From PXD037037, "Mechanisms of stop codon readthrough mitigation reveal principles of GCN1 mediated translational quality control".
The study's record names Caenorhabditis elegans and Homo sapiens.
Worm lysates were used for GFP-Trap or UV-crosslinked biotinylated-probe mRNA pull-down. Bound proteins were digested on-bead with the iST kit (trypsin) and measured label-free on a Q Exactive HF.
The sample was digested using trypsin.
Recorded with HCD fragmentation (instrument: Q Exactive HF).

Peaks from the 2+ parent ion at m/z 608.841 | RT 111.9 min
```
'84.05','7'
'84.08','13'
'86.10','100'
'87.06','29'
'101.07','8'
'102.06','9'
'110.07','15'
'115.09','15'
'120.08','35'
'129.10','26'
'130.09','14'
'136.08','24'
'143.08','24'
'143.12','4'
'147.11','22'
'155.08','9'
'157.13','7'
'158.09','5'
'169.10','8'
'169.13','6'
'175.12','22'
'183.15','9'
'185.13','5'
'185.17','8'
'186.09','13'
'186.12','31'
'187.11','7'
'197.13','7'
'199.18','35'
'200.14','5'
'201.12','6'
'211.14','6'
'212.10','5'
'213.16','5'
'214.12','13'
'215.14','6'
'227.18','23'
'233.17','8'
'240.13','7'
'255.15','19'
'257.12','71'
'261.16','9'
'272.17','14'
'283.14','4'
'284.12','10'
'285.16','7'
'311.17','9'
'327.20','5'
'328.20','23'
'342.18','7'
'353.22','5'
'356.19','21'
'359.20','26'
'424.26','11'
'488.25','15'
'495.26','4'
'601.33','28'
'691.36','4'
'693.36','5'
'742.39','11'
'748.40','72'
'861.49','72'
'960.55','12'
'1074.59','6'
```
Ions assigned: 175.12 = y1, 272.17 = y2, 359.20 = y3, 488.25 = y4, 601.33 = y5, 748.40 = y6, 861.49 = y7, 960.55 = y8, 1074.59 = y9, 143.08 = b2, 257.12 = b3, 356.19 = b4, 158.09 = y1-NH3, 255.15 = y2-NH3, 342.18 = y3-NH3, 115.09 = a2, 328.20 = a4, 185.17 = int VL-CO, 186.09 = int AN, 186.12 = int NV-CO, 213.16 = int VL, 214.12 = int NV, 233.17 = int LF-CO, 261.16 = int LF, 285.16 = int ANV, 327.20 = int NVL, 84.05 = E-H2O immonium, 86.10 = L/I immonium, 87.06 = N immonium, 102.06 = E immonium, 120.08 = F immonium
Best match: AANVLFLESPR (50%); AANVIFLESPR (50%)